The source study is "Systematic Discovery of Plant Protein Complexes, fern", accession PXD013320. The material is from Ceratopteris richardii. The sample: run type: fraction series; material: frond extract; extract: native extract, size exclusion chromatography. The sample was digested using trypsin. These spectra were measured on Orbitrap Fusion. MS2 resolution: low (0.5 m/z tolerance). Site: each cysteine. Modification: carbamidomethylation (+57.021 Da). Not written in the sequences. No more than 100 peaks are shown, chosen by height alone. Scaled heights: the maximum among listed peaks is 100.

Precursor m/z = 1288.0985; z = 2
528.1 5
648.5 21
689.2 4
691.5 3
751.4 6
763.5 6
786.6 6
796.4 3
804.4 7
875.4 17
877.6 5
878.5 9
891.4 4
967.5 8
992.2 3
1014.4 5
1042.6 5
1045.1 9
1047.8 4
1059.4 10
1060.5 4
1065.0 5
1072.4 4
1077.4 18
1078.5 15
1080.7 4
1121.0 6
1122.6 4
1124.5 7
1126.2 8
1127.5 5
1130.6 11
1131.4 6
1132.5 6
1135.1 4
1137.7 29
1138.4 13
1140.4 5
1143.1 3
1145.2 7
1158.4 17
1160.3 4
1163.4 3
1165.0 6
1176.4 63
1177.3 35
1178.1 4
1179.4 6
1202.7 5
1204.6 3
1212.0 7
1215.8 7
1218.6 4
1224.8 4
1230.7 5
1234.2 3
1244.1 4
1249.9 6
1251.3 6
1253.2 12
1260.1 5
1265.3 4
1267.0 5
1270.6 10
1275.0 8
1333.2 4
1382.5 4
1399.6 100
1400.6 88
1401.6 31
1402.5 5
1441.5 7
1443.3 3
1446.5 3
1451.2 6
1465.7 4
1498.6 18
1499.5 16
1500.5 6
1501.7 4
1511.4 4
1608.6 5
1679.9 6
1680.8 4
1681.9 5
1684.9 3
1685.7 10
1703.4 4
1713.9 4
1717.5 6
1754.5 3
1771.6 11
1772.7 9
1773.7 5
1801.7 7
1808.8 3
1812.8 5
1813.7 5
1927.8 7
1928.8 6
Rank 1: SDVPEYLSGEVPGDYGFDPFGLSK (0.99)
Modified residues: none
Theoretical neutral mass: 2574.1802 Da
Cleavages seen: 10 of 23
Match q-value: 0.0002
Protein match: Chlorophyll a-b binding protein, chloroplastic (KP509_07G016900, A0A8T2UER5)
Protein positions: 85-108
Taxon: Ceratopteris richardii
Order not shown by the fragments: S1-V3, P4-E5, Y6-L7, G9-E10, P12-D14, G16-F17, P19-K24
Explained peaks: 1399.6: y13, 1400.6: y13 M+1, 1176.4: b11, 1177.3: b11 M+1, 1137.7: y21^2+, 648.5: y6, 1498.6: y14, 1077.4: b10, 1158.4: b11-18, 1499.5: y14 M+1, 1078.5: b10 M+1, 1130.6: y10, 1771.6: y17, 1059.4: b10-18, 1772.7: y17 M+1, 967.5: y9, 1927.8: b18, 804.4: b7, 1928.8: b18 M+1, 1813.7: b17 M+1, 1608.6: b15, 528.1: b5, 1812.8: b17, 891.4: b8, 1060.5: b10-18 M+1, 1382.5: y13-17, 1684.9: y16